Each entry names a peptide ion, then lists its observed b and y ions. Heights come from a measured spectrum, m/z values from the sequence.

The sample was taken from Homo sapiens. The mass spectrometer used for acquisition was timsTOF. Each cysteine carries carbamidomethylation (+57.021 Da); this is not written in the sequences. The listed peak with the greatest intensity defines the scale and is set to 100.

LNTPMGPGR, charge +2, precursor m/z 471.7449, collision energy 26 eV
228.13 26 b2
329.19 26 y3
386.21 31 y4
517.26 41 y5
614.30 36 b6
614.31 100 y6
715.36 49 y7
829.40 27 y8

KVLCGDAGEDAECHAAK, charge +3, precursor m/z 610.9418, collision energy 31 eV
341.25 46 b3
358.16 34 y6++
393.68 35 y7++
401.20 52 b8++
426.25 36 y4
451.20 54 y8++
501.29 25 b4
515.72 36 y9++
523.23 62 b10++
544.23 46 y10++
558.31 22 b5
558.75 24 b11++
579.75 29 y11++
586.28 51 y5
637.26 49 y12++
665.77 40 y13++
673.33 39 b6
715.32 100 y6
744.37 16 b7
745.79 42 y14++
771.82 51 b14++
786.36 55 y7
801.39 24 b8
802.33 20 y15++
807.34 45 b15++
842.86 57 b16++
851.86 58 y16++
901.38 38 y8
930.43 26 b9
1030.43 25 y9
1045.46 38 b10
1087.45 26 y10
1158.48 13 y11
1273.51 18 y12
1330.53 51 y13

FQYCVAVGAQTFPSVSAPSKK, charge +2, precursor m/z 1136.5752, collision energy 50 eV
276.13 98 b2
439.20 74 b3
459.29 70 y4
530.33 71 y5
599.23 45 b4
617.36 67 y6
698.30 99 b5
769.33 45 b6
803.46 100 y8
868.40 52 b7
900.51 42 y9
996.46 60 b9
1047.58 35 y10
1148.63 34 y11
1225.57 39 b11
1276.69 47 y12
1347.73 89 y13
1404.75 65 y14
1503.82 82 y15

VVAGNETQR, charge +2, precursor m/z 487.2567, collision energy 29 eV
327.20 26 b4
441.25 29 b5
570.29 15 b6
647.31 15 y5
704.33 19 y6
775.37 100 y7
799.39 33 b8
874.44 25 y8

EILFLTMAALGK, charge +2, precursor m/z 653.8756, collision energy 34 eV
243.13 38 b2
317.22 47 y3
356.22 33 b3
388.26 35 y4
459.29 41 y5
503.29 22 b4
590.33 33 y6
691.38 43 y7
804.46 100 y8
951.53 64 y9
990.53 27 b9
1064.62 23 y10

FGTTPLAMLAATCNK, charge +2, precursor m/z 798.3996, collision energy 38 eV
261.16 68 y2
407.19 36 b4
421.19 49 y3
504.25 29 b5
522.23 34 y4
593.27 62 y5
617.33 100 b6
664.31 75 y6
688.37 36 b7
777.39 80 y7
819.41 24 b8
908.43 28 y8
932.49 23 b9
979.47 39 y9
1003.53 42 b10
1074.57 57 b11
1092.55 18 y10
1189.61 66 y11
1290.65 42 y12
1449.69 31 b14

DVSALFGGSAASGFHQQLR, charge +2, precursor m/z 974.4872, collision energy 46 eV
302.13 33 b3
373.17 100 b4
416.26 51 y3
486.26 46 b5
544.32 63 y4
681.38 79 y5
747.37 38 b8
885.47 63 y7
905.44 27 b10
972.50 25 y8
1043.54 32 y9
1114.58 57 y10
1201.61 68 y11
1258.63 32 y12
1315.65 44 y13
1462.72 49 y14
1575.80 68 y15